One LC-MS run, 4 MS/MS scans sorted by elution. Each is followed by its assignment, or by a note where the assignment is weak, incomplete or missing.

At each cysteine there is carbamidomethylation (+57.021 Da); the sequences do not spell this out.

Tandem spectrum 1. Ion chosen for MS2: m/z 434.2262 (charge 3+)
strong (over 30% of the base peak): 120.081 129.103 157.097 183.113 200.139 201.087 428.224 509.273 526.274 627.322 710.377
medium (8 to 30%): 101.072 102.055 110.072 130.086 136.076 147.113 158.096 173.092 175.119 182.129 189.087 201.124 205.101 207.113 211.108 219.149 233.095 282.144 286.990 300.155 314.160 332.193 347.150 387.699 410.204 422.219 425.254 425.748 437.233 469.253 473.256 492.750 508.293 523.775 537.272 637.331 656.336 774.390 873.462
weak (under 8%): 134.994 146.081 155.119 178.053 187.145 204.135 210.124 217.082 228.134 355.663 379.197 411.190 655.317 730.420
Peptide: QVAEVFTGHQGK 99%
PTMs: none
Organism: Pristionchus pacificus
Cleavage: one end was not made by the enzyme
Interpreted peaks:
- a1, 101.072
- E immonium, 102.055
- H immonium, 110.072
- F immonium, 120.081
- y1-H2O, 129.103
- y1-NH3, 130.086
- y1, 147.113
- int. AE-CO, 173.092
- a2, 200.139
- int. AE, 201.087
- y2, 204.135
- b2-H2O, 210.124
- b2-NH3, 211.108
- b2, 228.134
- b3-NH3, 282.144
- int. VAE, 300.155
- y6++, 314.160
- y3, 332.193
- y7++, 387.699
- b4-H2O, 410.204
- b4-NH3, 411.190
- precursor-H2O+++, 428.224
- y8++, 437.233
- y4, 469.253
- y9-H2O++, 492.750
- b5-H2O, 509.273
- y5, 526.274
- y10++, 537.272
- y6, 627.322
- b6-H2O, 656.336
- y7, 774.390
- y8, 873.462

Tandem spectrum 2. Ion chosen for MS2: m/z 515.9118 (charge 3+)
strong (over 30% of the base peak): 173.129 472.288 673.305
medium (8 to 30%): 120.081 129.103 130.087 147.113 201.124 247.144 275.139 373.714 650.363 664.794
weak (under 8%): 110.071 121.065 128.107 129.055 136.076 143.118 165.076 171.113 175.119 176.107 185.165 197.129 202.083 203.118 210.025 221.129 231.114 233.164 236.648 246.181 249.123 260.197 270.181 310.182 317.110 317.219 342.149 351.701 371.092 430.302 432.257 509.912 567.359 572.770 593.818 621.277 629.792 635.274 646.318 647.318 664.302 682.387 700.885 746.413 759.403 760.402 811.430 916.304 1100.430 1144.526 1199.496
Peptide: SLSNDW[+31.9898]EDHLAVK 90%
PTMs: dioxidation on W6
Interpreted peaks:
- H immonium, 110.071
- y1-H2O, 129.103
- y1-NH3, 130.087
- int. AV-CO, 143.118
- y1, 147.113
- int. AV, 171.113
- a2, 173.129
- b2, 201.124
- int. SN, 202.083
- y2, 246.181
- int. SND, 317.110
- y3, 317.219
- y4, 430.302
- precursor-H2O+++, 509.912
- y5, 567.359
- y9++, 572.770
- y10-NH3++, 621.277
- y10++, 629.792
- y11-H2O++, 664.302
- y11-NH3++, 664.794
- y11++, 673.305
- y6, 682.387
- y7, 811.430
- y9, 1144.526

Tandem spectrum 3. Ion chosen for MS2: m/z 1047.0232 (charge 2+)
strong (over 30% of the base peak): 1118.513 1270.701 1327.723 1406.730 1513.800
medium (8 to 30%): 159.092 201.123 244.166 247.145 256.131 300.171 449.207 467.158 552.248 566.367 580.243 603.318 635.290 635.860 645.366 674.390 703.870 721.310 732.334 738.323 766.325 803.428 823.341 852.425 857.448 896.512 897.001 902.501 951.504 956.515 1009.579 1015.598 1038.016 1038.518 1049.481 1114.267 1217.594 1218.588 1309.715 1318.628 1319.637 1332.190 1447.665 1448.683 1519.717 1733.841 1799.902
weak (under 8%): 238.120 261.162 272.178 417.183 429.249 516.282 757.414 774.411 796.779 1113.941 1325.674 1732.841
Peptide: FVVDLAETVAPTDIEEGMR with an M+1 precursor 80%; else none of these 20%
Interpreted peaks:
- b2, 247.145
- b6, 645.366
- b7, 774.411
- b8-H2O, 857.448
- b9-H2O, 956.515
- precursor-NH3++, 1038.016
- precursor-NH3++ isotope, 1038.518
- y10, 1118.513
- y11, 1217.594
- y11 isotope, 1218.588
- y12, 1318.628
- y12 isotope, 1319.637
- y13, 1447.665

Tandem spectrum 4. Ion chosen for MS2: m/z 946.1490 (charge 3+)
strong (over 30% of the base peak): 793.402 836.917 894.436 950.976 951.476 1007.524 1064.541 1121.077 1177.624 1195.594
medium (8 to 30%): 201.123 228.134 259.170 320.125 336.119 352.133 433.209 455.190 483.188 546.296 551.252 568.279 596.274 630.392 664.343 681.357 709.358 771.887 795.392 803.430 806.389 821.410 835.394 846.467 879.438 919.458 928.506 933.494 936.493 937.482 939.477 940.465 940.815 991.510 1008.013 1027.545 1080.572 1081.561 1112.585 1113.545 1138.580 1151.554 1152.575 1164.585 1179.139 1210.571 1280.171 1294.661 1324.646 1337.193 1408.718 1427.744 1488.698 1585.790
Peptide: YN[+0.9840]GFLINLIDSPGHVDFSSEVTAALR 95%
PTMs: deamidation on N2
Interpreted peaks:
- int. VT, 201.123
- int. IN, 228.134
- int. N[+0.9840]GF, 320.125
- b3, 336.119
- int. N[+0.9840]GFL, 433.209
- a4, 455.190
- b4, 483.188
- a5, 568.279
- b5, 596.274
- y6, 630.392
- a6, 681.357
- b6, 709.358
- b14++, 771.887
- y15++, 793.402
- b15++, 821.410
- y16++, 836.917
- y8, 846.467
- y17++, 894.436
- b8-NH3, 919.458
- y9, 933.494
- b8, 936.493
- precursor-NH3+++, 940.465
- y18++, 950.976
- y18++ isotope, 951.476
- y19++, 1007.524
- y20++, 1064.541
- y10, 1080.572
- y21-NH3++, 1112.585
- y21++, 1121.077
- b10, 1164.585
- y22++, 1177.624
- y11, 1195.594
- y12, 1294.661
- y25++, 1337.193
- y15, 1585.790

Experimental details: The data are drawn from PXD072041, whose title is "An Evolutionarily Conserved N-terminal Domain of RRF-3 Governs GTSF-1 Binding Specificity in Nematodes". Species listed for the study: Caenorhabditis briggsae and Pristionchus pacificus. Gravid adult lysate immunoprecipitation; short SDS-PAGE run, in-gel trypsin digestion, StageTip desalting; nano-LC C18 94 min gradient on Q Exactive Plus, top 10 data-dependent acquisition, label-free quantification with MaxQuant. Conditions of this sample: material: whole animals (gravid adults); genotype: wild type; treatment: IgG control (rabbit IgG); time: adult; extract: immunoprecipitation. The enzyme used for digestion was trypsin. Instrument = Q Exactive Plus; fragmentation = HCD.